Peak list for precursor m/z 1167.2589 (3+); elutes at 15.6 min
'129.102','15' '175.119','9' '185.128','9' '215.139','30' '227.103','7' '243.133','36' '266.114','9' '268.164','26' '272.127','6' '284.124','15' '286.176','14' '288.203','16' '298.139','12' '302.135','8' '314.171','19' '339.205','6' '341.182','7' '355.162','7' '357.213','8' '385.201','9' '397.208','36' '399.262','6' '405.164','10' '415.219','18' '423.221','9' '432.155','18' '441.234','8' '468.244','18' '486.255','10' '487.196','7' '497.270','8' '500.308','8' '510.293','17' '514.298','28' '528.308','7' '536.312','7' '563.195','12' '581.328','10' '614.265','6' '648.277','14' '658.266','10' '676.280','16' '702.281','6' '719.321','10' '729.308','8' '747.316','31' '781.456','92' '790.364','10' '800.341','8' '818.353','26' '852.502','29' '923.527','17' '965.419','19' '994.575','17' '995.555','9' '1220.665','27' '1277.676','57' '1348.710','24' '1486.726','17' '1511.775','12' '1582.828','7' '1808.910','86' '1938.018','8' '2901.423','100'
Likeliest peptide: LEATLAPSSC[Carbamidomethyl]MLAAFKPEAYAGPEAAAPGLPELR - 99%
Formula: C156H247N39O48S2 | Calculated monoisotopic mass: 3498.7527 Da | Precursor error: +0.6 ppm | Cleavages seen: 18 of 33 | Precursor neutral mass: 3498.755 Da | Order not shown by the fragments: L1-E2, P7-K16, P17-E18, P23-E24, P28-L30, P31-E32
Annotation:
175.119,y1
185.128,int(LA)
215.139,a2
227.103,int(PE)
243.133,b2
266.114,int(GPE-H2O)
268.164,int(PGL)
284.124,int(GPE)
286.176,a3
288.203,y2
298.139,int(PEA)
302.135,int(EAT)
314.171,b3
339.205,int(APGL)
355.162,int(AGPE)
357.213,int(ATLA)
397.208,b4-H2O
405.164,int(C[Carbamidomethyl]ML)
415.219,b4
432.155,int(PSSC[Carbamidomethyl])
497.270,y4-NH3
500.308,a5
510.293,b5-H2O
514.298,y4
528.308,b5
563.195,int(PSSC[Carbamidomethyl]M)
581.328,b6-H2O
676.280,int(PSSC[Carbamidomethyl]ML)
781.456,y7
852.502,y8
923.527,y9
994.575,y10
1220.665,y12
1277.676,y13
1348.710,y14
1486.726,y29 2+
1511.775,y15
1582.828,y16
1808.910,y18
2901.423,y28

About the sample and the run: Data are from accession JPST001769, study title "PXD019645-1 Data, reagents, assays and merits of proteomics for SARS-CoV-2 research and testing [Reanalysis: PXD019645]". The proteins were cleaved with trypsin. The mass spectrometer used for acquisition was Orbitrap Fusion Lumos.